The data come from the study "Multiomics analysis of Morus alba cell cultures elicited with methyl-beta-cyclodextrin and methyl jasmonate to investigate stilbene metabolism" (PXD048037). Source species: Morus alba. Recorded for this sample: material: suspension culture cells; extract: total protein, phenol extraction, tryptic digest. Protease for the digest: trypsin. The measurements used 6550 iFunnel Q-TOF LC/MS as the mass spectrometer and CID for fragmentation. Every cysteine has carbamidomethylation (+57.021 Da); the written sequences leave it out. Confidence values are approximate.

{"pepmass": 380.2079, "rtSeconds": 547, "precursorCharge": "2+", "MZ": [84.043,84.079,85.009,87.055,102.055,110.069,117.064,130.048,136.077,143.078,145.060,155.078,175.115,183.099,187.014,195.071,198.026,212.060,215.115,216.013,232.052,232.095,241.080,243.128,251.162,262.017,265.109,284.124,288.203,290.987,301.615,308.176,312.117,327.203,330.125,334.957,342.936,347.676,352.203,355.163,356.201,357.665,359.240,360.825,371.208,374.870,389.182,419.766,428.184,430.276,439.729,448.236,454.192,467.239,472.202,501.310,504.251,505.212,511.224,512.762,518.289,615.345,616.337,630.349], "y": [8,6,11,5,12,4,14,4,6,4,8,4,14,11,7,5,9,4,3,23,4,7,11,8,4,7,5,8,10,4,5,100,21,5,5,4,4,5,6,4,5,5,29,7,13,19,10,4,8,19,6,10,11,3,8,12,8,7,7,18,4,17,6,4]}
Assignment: GSPETIR, speculative / GSPETLR, speculative
The I/L forms fit the peaks equally well.
Fragment annotation, assuming the first: 84.043: imm E-H2O | 102.055: imm E | 117.064: a2 | 145.060: b2 | 288.203: y2 | 308.176: y5++ | 454.192: b5-H2O | 472.202: b5 | 518.289: y4 | 615.345: y5